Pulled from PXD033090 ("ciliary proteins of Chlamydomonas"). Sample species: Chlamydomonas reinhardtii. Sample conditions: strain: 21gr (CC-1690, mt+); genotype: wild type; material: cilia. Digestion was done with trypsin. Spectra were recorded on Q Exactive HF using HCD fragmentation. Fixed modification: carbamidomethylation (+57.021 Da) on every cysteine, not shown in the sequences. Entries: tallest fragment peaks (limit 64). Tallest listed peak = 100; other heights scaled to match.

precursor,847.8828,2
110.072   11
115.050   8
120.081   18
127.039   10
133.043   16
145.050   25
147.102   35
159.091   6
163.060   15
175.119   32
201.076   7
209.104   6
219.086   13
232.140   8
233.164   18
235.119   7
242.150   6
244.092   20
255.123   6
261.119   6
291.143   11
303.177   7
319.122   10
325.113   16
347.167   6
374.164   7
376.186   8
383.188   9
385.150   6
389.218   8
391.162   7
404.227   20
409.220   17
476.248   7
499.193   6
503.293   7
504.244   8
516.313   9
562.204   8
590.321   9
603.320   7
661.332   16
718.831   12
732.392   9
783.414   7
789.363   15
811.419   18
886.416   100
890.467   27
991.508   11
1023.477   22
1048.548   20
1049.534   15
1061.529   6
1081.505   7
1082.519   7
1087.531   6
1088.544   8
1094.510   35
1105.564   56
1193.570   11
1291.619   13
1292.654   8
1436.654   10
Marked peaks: 175.119 = y1+ +R | 232.140 = y2+ +G | 303.177 = y3+ +A | 404.227 = y4+ +T | 503.293 = y5+ +V | 590.321 = y6+ +S | 732.392 = y8+ +AA | 890.467 = y10+ +GT | 991.508 = y11+ +T | 1048.548 = y12+ +G | 1105.564 = y13+ +G | 1291.619 = y14+ +W | 115.050 = b2+ +GG | 244.092 = b3+ +E | 1087.531 = y13-H2O+ | 1088.544 = y13-NH3+ | 133.043 = Imm-C(cam) | 159.091 = Imm-W
Potential peptides:
#1 GGECWGGTGTAASVTAGR: 0.99
Molecular formula: C68H107N23O26S
Share of listed intensity explained: 31%
Bonds covered: 14 of 17
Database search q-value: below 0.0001
Organism: Chlamydomonas reinhardtii
Precursor neutral mass: 1693.751 Da